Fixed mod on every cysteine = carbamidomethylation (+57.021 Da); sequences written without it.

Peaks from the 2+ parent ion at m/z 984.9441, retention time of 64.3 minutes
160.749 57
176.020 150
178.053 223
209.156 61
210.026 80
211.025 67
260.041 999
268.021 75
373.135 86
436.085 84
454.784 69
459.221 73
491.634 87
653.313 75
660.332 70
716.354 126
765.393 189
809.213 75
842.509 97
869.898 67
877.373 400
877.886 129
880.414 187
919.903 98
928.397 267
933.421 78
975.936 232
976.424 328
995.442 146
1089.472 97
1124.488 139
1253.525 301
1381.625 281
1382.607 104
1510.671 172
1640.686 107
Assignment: SKNEEKEEDDAENYRL (99%)
Modified residues: none
Elemental formula: C80H125N23O35
Mass error: +1.4 ppm
Bonds covered: 8 of 15
Taxon: Homo sapiens
Observed mass: 1967.874 Da
What each peak is: 765.393 y6, 880.414 y7, 995.442 y8, 1124.488 y9, 1253.525 y10, 1381.625 y11, 1510.671 y12, 877.373 y14++, 459.221 b4, 716.354 b6, 1089.472 b9, 975.936 p-H2O++, 976.424 p-NH3++, 373.135 internal NEE

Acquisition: Species listed for the study: Homo sapiens and Mus musculus. Proteolysis was carried out with trypsin. The mass spectrometer used for acquisition was Q Exactive.